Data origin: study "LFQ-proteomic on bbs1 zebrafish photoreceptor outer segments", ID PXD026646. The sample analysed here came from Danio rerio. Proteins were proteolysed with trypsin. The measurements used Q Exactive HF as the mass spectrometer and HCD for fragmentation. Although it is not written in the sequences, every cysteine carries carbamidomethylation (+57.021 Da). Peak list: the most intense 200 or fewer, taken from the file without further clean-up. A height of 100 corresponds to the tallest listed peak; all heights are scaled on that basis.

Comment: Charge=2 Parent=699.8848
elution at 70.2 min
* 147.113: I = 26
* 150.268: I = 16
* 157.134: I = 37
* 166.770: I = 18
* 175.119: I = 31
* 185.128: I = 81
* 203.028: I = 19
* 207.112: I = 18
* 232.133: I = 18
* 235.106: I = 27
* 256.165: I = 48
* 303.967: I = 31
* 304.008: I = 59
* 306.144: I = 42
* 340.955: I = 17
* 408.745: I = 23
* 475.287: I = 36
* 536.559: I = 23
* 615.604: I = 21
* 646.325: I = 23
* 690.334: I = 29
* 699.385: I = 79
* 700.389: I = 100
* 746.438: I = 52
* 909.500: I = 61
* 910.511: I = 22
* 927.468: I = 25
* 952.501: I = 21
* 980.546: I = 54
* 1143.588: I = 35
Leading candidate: IAAYAYSAISQIK - 99%
Modifications: none
Monoisotopic mass: 1397.7555 Da
Error: -0.3 ppm
Share of listed intensity explained: 46%
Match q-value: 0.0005
Protein: Ragulator complex protein LAMTOR1 (lamtor1, E7FBZ6)
Species: Danio rerio
Observed mass: 1397.755 Da
Order not shown by the fragments: I1-A2, S7-I9, S10-I12
Marked peaks: 147.113 y(1), 157.134 a(2), 185.128 b(2), 207.112 int AY-CO, 235.106 int AY, 256.165 b(3), 306.144 int AAY, 475.287 y(4), 746.438 y(7), 909.500 y(8), 910.511 y(8) isotope, 980.546 y(9)